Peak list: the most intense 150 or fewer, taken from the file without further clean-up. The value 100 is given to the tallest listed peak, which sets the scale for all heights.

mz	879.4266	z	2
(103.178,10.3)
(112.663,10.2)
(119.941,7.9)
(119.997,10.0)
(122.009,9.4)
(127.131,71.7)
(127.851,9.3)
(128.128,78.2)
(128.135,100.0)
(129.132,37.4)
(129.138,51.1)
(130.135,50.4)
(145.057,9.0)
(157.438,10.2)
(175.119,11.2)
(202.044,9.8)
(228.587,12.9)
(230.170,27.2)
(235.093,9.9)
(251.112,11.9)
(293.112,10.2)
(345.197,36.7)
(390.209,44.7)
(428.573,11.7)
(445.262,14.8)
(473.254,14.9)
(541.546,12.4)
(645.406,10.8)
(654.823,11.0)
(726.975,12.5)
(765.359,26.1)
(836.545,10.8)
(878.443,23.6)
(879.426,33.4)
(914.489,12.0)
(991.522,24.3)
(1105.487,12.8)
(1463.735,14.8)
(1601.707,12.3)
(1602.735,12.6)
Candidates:
1. (+229.16)-DQYELLC(+45.99)LDNTR (confidence 99%)
Modifications: a TMT 6/10/11-plex tag on the N-terminus and methylthio (MMTS) blocking on C7 | Monoisotopic mass: 1756.8327 Da | Precursor mass error: +3.4 ppm | Explained intensity: 69% | Cleavages seen: 6 of 11 | Precursor neutral mass: 1756.839 Da
Annotated peaks: 127.131 reporter, 128.128 reporter, 128.135 reporter, 129.132 reporter, 129.138 reporter, 130.135 reporter, 175.119 y(1), 230.170 intact tag, 293.112 internal YE, 345.197 b(1), 390.209 y(3), 445.262 a(2), 473.254 b(2), 765.359 b(4), 879.426 precursor++, 991.522 b(6)

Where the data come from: organism=Oryctolagus cuniculus. The study tests whether microflow LC-MS/MS can replace nanoflow LC-MS/MS for deep TMT-based proteomics, applied to rabbit left ventricular myocardium from severe daunorubicin-induced cardiomyopathy. Three daunorubicin-treated and three saline control rabbits were TMT-labelled, pooled, and analysed after 1D or 2D (high-pH fractionation) separation. Sample details: strain: New Zealand White; material: left ventricular myocardium; tmt channels: daunorubicin-treated and saline control, 3 animals each. The proteins had been digested by trypsin. Tandem mass spectra were obtained on Q Exactive by means of HCD fragmentation.